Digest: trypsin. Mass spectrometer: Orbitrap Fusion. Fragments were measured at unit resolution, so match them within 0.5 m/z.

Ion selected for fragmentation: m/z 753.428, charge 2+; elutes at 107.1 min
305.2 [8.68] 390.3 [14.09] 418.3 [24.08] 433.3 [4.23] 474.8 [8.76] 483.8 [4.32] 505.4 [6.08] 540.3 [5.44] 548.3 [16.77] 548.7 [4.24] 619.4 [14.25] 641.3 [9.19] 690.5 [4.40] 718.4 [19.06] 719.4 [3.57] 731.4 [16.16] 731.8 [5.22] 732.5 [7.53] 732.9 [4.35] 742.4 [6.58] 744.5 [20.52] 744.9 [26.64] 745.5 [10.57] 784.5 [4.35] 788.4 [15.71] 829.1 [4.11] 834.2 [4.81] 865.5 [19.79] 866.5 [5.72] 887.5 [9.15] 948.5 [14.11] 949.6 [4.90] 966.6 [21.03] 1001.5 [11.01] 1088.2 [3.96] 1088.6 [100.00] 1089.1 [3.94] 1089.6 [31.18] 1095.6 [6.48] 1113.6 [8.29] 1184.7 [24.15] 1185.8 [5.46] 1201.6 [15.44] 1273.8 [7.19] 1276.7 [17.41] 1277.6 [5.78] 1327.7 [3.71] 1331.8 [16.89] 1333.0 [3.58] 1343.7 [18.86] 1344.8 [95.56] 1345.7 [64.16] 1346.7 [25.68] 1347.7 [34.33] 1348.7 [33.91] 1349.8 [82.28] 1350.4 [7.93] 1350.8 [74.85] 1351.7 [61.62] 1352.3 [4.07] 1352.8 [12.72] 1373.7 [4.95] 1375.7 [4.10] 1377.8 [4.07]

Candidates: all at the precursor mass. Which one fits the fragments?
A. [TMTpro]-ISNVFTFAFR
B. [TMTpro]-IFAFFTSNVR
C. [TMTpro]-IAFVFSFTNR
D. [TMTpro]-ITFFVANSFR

A ([TMTpro]-ISNVFTFAFR).

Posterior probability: 0.99
Marked peaks:
540.3	y4
641.3	y5
788.4	y6
887.5	y7
1001.5	y8
1088.6	y9
418.3	b1
505.4	b2
619.4	b3
718.4	b4
865.5	b5
966.6	b6
1113.6	b7
1184.7	b8
1331.8	b9
305.2	y2-NH3
948.5	b6-H2O
1095.6	b7-H2O
390.3	a1
690.5	a4
744.5	p-H2O^2+
719.4	b4 isotope
866.5	b5 isotope
1185.8	b8 isotope
1333.0	b9 isotope